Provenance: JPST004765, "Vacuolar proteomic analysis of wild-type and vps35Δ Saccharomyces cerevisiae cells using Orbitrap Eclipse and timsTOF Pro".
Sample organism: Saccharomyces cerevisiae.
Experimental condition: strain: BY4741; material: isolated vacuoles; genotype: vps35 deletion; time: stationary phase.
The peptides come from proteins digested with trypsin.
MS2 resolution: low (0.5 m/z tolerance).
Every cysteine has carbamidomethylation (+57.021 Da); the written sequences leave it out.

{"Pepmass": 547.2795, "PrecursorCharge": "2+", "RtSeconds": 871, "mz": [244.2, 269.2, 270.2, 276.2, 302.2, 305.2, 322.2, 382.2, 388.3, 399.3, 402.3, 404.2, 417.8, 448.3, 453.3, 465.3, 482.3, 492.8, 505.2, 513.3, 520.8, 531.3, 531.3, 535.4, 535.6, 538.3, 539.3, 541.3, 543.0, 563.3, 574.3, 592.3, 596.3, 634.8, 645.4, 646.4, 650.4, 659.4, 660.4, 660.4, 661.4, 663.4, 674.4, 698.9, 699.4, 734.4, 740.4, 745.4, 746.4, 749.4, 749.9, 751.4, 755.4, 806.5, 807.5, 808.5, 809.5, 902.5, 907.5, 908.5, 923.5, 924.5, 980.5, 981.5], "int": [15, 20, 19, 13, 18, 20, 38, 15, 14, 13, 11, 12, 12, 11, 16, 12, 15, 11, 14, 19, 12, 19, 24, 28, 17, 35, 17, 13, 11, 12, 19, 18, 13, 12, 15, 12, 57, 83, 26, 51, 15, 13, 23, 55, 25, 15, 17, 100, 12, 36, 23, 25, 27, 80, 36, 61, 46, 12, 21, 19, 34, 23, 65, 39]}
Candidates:
#1 LGDGTDFQLK [very high, 99%]
Modifications: none | Formula: C48H76N12O17 | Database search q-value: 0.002 | Source protein: Protein MPE1 (MPE1, P35728) | Residues: 40-49 | Residues whose order the peaks leave open: Q8-K10
Explained peaks: 388.3 = y3; 535.4 = y4; 650.4 = y5; 751.4 = y6; 808.5 = y7; 923.5 = y8; 980.5 = y9; 734.4 = y6-NH3; 541.3 = b6-H2O; 538.3 = p-H2O++; 924.5 = y8 13C; 981.5 = y9 13C